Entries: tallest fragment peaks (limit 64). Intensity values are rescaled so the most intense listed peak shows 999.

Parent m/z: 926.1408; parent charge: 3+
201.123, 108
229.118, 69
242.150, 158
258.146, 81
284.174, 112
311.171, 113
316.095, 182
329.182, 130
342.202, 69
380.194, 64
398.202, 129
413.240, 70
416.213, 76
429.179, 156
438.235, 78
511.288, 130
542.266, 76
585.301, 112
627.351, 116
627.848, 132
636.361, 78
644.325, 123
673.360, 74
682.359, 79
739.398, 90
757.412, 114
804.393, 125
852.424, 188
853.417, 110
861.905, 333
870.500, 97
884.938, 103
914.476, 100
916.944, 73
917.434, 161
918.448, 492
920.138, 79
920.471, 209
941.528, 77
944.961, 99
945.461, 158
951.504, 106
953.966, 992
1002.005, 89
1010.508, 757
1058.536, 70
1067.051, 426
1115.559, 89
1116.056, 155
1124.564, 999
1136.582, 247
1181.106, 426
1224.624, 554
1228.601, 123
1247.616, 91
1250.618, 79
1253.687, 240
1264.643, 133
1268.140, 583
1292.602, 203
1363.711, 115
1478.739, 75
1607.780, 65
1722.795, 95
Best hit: AGLSSIDLLALDEDVQGQVSESHKHK
Confidence in the match: confident
Close rivals: none close
Mods: none
Formula: C118H194N34O43
Explained intensity: 82%
Cleavages seen: 18 of 25
Organism: Caenorhabditis elegans
Observed mass: 2775.401 Da
Stretches of unproven order: A1-L3, G17-Q18, S20-E21, S22-K24, H25-K26
Assignments:
201.123, 108 internal LS
229.118, 69 internal ID
242.150, 158 b3
258.146, 81 internal GLS
284.174, 112 y2
311.171, 113 b4-H2O
316.095, 182 ?
329.182, 130 b4
342.202, 69 internal IDL
380.194, 64 ?
398.202, 129 b5-H2O
413.240, 70 internal DLLA
416.213, 76 b5
429.179, 156 ?
438.235, 78 ?
511.288, 130 b6-H2O
542.266, 76 ?
585.301, 112 ?
627.351, 116 ?
627.848, 132 ?
636.361, 78 y5
644.325, 123 b7
673.360, 74 y12-H2O++
682.359, 79 y12++
739.398, 90 b8-H2O
757.412, 114 b8
804.393, 125 y14++
852.424, 188 y7
853.417, 110 ?
861.905, 333 y15++
870.500, 97 b9
884.938, 103 ?
914.476, 100 ?
916.944, 73 ?
917.434, 161 ?
918.448, 492 y16++
920.138, 79 parent-H2O+++
920.471, 209 parent-NH3+++
941.528, 77 b10
944.961, 99 y17-H2O++
945.461, 158 y17-NH3++
951.504, 106 y8
953.966, 992 y17++
1002.005, 89 y18-NH3++
1010.508, 757 y18++
1058.536, 70 y19-NH3++
1067.051, 426 y19++
1115.559, 89 y20-H2O++
1116.056, 155 y20-NH3++
1124.564, 999 y20++
1136.582, 247 y10
1181.106, 426 y21++
1224.624, 554 y22++
1228.601, 123 ?
1247.616, 91 y11-NH3
1250.618, 79 ?
1253.687, 240 ?
1264.643, 133 y11
1268.140, 583 y23++
1292.602, 203 ?
1363.711, 115 y12
1478.739, 75 y13
1607.780, 65 y14
1722.795, 95 y15

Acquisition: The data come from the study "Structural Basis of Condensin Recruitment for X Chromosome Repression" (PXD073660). Derived from Caenorhabditis elegans. The study asks how the C. elegans dosage compensation condensin IDC is recruited to the X chromosomes and identifies SDC-3 as an adaptor binding the DPY-27 elbow. Purified recombinant condensin IDC subcomplexes and SDC-3 fragments were cross-linked with BS3 and analysed by cross-linking mass spectrometry to support cryo-EM structural modelling. Sample details: treatment: BS3 cross-linking; dose: 0.5 mM BS3; extract: in-gel trypsin digest of cross-linked bands. The protease used was trypsin. The measurements were made on Orbitrap Ascend.